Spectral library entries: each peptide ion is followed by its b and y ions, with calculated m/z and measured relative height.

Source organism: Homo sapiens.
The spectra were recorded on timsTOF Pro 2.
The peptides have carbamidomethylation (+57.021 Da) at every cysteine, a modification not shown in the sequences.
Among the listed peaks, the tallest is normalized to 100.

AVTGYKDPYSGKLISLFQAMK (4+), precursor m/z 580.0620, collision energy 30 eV
278.153 19 y2
349.190 53 y3
477.249 95 y4
492.245 49 b5
620.340 44 b6
624.317 67 y5
791.937 100 y14 2+
824.433 18 y7
849.450 61 y15 2+
937.518 54 y8
1050.602 18 y9

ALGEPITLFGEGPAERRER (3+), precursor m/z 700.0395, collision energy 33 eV
185.128 56 b2
242.150 23 b3
371.193 20 b4
457.252 27 y7 2+
460.263 20 y3
485.762 61 y8 2+
550.284 26 y9 2+
578.794 22 y10 2+
581.329 50 b6
616.364 32 y4
652.329 18 y11 2+
682.377 38 b7
708.871 45 y12 2+
745.406 17 y5
759.395 76 y13 2+
795.461 33 b8
815.937 32 y14 2+
816.443 21 y6
864.463 100 y15 2+
928.984 33 y16 2+
942.529 30 b9
957.495 63 y17 2+
970.518 9 y8

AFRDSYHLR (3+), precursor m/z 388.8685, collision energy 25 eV
288.203 100 y2
338.182 33 y5 2+
375.214 36 b3
425.262 80 y3
439.201 48 b7 2+
473.746 27 y7 2+
490.241 27 b4
547.281 25 y8 2+
577.273 93 b5
588.325 13 y4
675.357 68 y5
740.336 42 b6
790.384 33 y6
877.395 12 b7

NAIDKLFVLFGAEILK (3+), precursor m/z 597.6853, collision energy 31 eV
260.197 26 y2
299.171 39 b3
373.281 44 y3
389.229 88 y7 2+
502.324 57 y4
542.293 42 b5
573.361 84 y5
630.382 51 y6
645.366 47 b12 2+
655.377 12 b6
777.451 100 y7
802.446 31 b7
803.484 11 y14 2+
890.535 72 y8
901.514 11 b8
989.603 12 y9
1014.598 24 b9
1136.671 11 y10

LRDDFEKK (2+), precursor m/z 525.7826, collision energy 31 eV
275.208 7 y2
385.219 33 b3
500.246 100 b4
647.315 33 b5
666.346 6 y5
776.357 58 b6
904.452 26 b7

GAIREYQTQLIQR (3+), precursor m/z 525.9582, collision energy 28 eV
398.251 42 b4
416.262 80 y3
527.294 24 b5
529.346 100 y4
657.404 12 y5
690.357 11 b6
758.452 12 y6
919.463 11 b8
1047.522 67 b9

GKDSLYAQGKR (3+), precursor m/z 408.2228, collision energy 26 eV
301.151 24 b3
303.214 26 y2
360.235 69 y3
432.217 51 b8 2+
460.727 100 b9 2+
488.294 40 y4
501.267 32 b5
519.272 41 y9 2+
559.331 61 y5
722.394 32 y6
835.478 34 y7

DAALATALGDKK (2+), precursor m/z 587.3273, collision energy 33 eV
258.108 92 b3
371.193 16 b4
447.256 87 y4
732.425 100 y7
803.462 36 y8

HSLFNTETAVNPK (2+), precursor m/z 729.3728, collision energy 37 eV
244.166 26 y2
358.208 100 y3
528.314 47 y5
629.362 49 y6
859.452 60 y8
1100.537 47 b10
1320.679 26 y12